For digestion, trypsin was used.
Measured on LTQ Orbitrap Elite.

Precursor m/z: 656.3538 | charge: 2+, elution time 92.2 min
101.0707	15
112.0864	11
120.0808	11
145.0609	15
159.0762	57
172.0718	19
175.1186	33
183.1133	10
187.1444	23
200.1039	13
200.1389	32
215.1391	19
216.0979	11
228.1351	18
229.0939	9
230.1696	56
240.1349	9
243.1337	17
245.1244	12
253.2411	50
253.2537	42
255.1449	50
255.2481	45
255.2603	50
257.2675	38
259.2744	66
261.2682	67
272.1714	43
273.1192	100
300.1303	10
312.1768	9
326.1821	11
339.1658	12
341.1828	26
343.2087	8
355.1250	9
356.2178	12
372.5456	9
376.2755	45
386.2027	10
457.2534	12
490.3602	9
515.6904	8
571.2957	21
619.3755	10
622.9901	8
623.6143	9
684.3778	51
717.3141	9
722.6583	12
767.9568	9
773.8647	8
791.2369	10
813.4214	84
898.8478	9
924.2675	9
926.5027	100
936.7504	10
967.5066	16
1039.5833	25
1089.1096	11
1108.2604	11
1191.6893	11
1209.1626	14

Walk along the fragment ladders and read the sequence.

The precursor at m/z 656.3538 with charge 2+ has a neutral mass of 1310.693 Da.

Stepping through the y ions from the C-terminus, beginning from water plus a proton (19.018):
y1 175.1186: +156.1008 = R
y2 272.1714: +97.0528 = P
y3 343.2087: +71.0373 = A
y4 457.2534: +114.0447 = N
y5 571.2957: +114.0423 = N
y6 684.3778: +113.0821 = L/I
y7 813.4214: +129.0436 = E
y8 926.5027: +113.0813 = L/I
y9 1039.5833: +113.0806 = L/I
Spacing between the final y ion and MH+: 272.12 = unidentified residues

Take a proton (1.007) as the start and read the b series from the N-terminus:
b2 159.0762: +158.0689 = tentatively A + S, or G + T, order unknown
b3 273.1192: +114.0430 = N
b4 386.2027: +113.0835 = L/I

So far the sequence reads {158.0689}NLLELNNAPR, with masses in place of the unread parts. Read L as L or I.

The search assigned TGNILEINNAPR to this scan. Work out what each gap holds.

158.0689: TG, 158.069 by calculation
The whole peptide comes to 1310.694 Da, against 1310.693 measured.

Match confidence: confident
Labelled peaks: 175.1186 y1; 272.1714 y2; 343.2087 y3; 457.2534 y4; 571.2957 y5; 684.3778 y6; 813.4214 y7; 926.5027 y8; 1039.5833 y9; 159.0762 b2; 273.1192 b3; 386.2027 b4; 255.1449 y2-NH3; 326.1821 y3-NH3; 245.1244 a3; 300.1303 int(NNA); 356.2178 int(ILE); 112.0864 immonium R-NH3